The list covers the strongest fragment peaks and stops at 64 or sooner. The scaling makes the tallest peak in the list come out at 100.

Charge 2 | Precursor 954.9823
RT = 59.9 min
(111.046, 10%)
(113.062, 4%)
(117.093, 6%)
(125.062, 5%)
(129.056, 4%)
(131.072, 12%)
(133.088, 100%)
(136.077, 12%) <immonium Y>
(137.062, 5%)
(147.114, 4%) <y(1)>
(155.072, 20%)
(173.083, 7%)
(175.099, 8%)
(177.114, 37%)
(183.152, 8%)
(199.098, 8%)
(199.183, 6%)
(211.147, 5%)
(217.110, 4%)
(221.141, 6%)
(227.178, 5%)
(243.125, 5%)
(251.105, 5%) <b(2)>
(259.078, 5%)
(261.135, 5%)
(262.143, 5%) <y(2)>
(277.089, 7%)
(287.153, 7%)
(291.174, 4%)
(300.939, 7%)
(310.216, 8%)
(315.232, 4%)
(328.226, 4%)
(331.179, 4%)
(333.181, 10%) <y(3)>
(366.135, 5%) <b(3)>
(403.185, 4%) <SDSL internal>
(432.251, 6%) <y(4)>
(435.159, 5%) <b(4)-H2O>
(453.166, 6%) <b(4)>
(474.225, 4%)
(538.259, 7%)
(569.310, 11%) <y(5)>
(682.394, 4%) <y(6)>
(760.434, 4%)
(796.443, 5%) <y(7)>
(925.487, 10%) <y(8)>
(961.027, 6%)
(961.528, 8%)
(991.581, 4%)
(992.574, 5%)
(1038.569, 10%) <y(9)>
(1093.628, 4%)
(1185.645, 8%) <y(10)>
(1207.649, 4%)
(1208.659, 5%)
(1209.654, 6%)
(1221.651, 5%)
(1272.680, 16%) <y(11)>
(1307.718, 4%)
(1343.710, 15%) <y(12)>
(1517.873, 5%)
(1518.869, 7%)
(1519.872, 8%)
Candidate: YSDSLASFIENLHVADK (0.99)
Modifications: none | Formula: C85H129N21O29 | Species: Leuconostoc gasicomitatum | Measured neutral mass: 1907.950 Da

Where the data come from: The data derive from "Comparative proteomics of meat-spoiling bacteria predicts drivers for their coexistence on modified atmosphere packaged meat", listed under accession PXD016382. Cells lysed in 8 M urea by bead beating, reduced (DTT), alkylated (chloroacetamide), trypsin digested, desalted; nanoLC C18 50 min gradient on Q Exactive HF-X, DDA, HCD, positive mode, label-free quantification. Sample details: material: bacterial cells; medium: meat simulation medium; time: exponential growth phase. Enzyme: trypsin. Data were collected with HCD fragmentation on Q Exactive HF-X.